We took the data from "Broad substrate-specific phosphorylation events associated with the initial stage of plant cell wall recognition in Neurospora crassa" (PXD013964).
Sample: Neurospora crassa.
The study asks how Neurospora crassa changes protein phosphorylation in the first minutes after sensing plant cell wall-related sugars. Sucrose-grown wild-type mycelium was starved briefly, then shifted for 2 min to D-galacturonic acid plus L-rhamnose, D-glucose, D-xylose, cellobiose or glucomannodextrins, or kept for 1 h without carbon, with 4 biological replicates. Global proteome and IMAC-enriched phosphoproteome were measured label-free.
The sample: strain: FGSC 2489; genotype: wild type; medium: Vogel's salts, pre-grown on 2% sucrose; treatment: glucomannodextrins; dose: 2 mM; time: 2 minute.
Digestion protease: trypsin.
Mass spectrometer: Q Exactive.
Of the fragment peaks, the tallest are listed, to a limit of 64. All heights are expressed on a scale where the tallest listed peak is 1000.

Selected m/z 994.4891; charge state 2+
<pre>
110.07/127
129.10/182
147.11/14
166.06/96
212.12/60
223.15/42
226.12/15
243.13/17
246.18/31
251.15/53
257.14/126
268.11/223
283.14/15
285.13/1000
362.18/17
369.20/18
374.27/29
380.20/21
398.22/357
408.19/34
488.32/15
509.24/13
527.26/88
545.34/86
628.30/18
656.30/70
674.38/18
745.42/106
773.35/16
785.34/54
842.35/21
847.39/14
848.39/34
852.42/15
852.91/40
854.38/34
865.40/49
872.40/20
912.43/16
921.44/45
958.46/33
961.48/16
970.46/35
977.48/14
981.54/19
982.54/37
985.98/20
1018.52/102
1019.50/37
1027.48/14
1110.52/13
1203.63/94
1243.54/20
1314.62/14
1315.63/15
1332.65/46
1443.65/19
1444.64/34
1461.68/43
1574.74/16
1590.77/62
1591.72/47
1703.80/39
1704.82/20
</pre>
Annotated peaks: 147.11 -> y1 +K, 246.18 -> y2 +V, 374.27 -> y3 +K, 488.32 -> y4 +N, 545.34 -> y5 +G, 674.38 -> y6 +E, 745.42 -> y7 +A, 961.48 -> y9 +TD, 1018.52 -> y10 +G, 1203.63 -> y12 +GK, 1332.65 -> y13 +E, 1590.77 -> y15 +EE, 852.42 -> y16^2+ +I, 285.13 -> b2 +FH, 398.22 -> b3 +I, 527.26 -> b4 +E, 656.30 -> b5 +E, 785.34 -> b6 +E, 842.35 -> b7 +G, 970.46 -> b8 +K, 1027.48 -> b9 +G, 1243.54 -> b11 +TD, 1314.62 -> b12 +A, 1443.65 -> b13 +E, 921.44 -> b17^2+, 129.10 -> y1-18, 1315.63 -> y13-17, 1110.52 -> b10-18, 912.43 -> b17-18^2+, 257.14 -> a2, 628.30 -> a5, 985.98 -> prec-17^2+, 223.15 -> internal HI-28, 243.13 -> internal IE, 251.15 -> internal HI, 509.24 -> internal HIEE, 110.07 -> imm H
ID: FHIEEEGKGTDAEGNKVK
P(correct): 0.99
Molecular formula: C85H134N24O31
Theoretical neutral mass: 1986.9647 Da
Backbone bonds with an ion: 15 of 17
Source protein: Phosphoglycerate kinase (pgk-1, P38667)